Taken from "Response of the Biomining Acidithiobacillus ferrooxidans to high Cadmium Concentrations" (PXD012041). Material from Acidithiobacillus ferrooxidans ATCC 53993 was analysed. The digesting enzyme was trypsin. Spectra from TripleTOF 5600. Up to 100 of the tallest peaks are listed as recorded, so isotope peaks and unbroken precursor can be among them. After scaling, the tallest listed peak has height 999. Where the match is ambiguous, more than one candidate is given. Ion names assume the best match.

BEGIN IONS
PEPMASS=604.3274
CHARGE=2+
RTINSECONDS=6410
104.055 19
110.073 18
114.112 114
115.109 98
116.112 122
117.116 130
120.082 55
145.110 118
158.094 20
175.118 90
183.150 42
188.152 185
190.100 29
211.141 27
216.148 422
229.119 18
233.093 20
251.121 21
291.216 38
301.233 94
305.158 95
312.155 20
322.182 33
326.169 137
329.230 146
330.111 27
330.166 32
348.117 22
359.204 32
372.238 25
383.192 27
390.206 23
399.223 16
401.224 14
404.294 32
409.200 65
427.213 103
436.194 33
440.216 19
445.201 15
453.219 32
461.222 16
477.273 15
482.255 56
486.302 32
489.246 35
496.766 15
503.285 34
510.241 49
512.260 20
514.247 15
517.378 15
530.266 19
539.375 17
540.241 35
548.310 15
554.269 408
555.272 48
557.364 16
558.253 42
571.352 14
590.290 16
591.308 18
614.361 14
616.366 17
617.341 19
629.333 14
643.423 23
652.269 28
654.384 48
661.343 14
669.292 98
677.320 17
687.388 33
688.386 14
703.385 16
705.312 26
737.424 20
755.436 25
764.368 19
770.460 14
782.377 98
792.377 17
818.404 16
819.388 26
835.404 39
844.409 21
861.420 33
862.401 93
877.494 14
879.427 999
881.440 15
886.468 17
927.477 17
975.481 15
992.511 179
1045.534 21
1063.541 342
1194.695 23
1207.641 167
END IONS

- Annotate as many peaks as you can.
  - 104.055: imm. M
- 114.112: reporter
- 115.109: reporter
- 116.112: reporter
- 117.116: reporter
- 120.082: imm. F
- 158.094: y1-NH3
- 175.118: y1
- 188.152: a1
- 211.141: int. IP
- 216.148: b1
- 233.093: int. TM
- 301.233: a2
- 305.158: y2-NH3
- 322.182: y2
- 326.169: int. PLD
- 329.230: b2
- 348.117: int. DTM
- 427.213: int. PLDT
- 436.194: y3-NH3
- 440.216: y7²⁺
- 453.219: y3
- 496.766: y8²⁺
- 539.375: b4
- 554.269: y4
- 555.272: y4+i
- 558.253: int. PLDTM
- 652.269: y5-NH3
- 654.384: b5
- 669.292: y5
- 737.424: b6-H2O
- 755.436: b6
- 764.368: y6-H2O
- 782.377: y6
- 861.420: y7-H2O
- 862.401: y7-NH3
- 879.427: y7
- 886.468: b7
- 975.481: y8-NH3
- 992.511: y8
- 1207.641: prec

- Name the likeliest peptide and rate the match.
  [iTRAQ4plex]-AIPLDTMFR
Confidence: secure, 99%

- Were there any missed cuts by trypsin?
  Zero missed sites.

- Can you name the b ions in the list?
  b1, b2, b4, b5, b6 and b7.